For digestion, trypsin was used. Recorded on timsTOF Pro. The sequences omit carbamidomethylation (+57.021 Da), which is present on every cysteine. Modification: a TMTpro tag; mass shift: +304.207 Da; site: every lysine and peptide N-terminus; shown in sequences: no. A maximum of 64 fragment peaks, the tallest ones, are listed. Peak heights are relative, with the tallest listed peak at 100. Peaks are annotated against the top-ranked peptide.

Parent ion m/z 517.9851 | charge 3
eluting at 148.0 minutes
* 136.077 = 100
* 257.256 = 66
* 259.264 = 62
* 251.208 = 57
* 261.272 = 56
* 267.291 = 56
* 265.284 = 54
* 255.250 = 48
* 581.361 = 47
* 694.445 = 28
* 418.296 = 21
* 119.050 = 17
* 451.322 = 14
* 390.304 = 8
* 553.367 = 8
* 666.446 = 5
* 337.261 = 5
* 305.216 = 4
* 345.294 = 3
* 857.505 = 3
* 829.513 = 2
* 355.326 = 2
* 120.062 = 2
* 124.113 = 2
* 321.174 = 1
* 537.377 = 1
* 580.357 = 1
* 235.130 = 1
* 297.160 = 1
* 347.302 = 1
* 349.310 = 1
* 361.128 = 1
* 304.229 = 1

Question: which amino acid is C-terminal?
That is lysine (K).

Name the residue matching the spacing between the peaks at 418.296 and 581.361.
The gap comes to 163.065. The residue that fits is tyrosine (Y), residue mass 163.063.

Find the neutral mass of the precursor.
Computed: 1550.933 Da. Method: (m/z − 1.00728) × 3.

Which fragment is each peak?
y1 +K 451.322
b1 +I 418.296
b2 +Y 581.361
b3 +L 694.445
b4 +Y 857.505
a1 390.304
a2 553.367
a3 666.446
a4 829.513
imm. Y 136.077
intact tag 305.216

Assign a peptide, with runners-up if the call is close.
1) IYLYLMK (confidence 95%)

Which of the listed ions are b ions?
b1, b2, b3 and b4.

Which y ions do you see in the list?
y1.

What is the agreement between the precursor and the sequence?
Calculation gives m/z 517.9870, hence an error of -3.7 ppm.